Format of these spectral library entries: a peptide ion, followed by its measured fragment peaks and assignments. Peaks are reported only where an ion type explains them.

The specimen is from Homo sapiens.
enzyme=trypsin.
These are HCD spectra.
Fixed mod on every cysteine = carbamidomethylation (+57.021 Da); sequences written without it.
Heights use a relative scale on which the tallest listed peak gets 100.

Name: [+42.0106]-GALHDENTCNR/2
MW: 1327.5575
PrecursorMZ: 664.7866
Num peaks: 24
110.071 54 imm(H)
171.076 5 b(2)+
175.119 15 y(1)+
223.155 5 LH-CO internal
251.150 7 LH internal
253.093 21 HD internal
256.165 5 a(3)+
272.135 7 y(2)-NH3+
284.160 6 b(3)+
393.223 6 a(4)+
421.218 13 b(4)+
432.166 5 y(3)-NH3+
449.191 8 y(3)+
514.697 6 y(8)-NH3++
523.208 59 y(8)++
536.244 10 b(5)+
550.240 7 y(4)+
579.749 5 y(9)++
775.314 7 y(6)-H2O+
793.324 45 y(6)+
891.326 9 y(7)-NH3+
908.351 100 y(7)+
1028.384 7 y(8)-NH3+
1045.409 57 y(8)+
Confidence: 99%

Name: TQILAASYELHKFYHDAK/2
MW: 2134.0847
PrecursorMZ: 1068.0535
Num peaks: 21
129.102 5 y(1)-H2O+
147.113 6 y(1)+
212.103 4 b(2)-H2O+
214.155 4 QI-CO internal
218.150 8 y(2)+
227.175 4 IL internal
230.114 100 b(2)+
242.150 4 QI internal
253.094 4 HD internal
266.161 8 HK internal
298.212 4 ILA internal
333.178 9 y(3)+
343.198 43 b(3)+
456.282 7 b(4)+
470.236 8 y(4)+
527.318 4 b(5)+
633.300 6 y(5)+
780.368 8 y(6)+
908.464 9 y(7)+
1045.522 6 y(8)+
1046.524 7 y(8)+ M+1
Confidence: 99%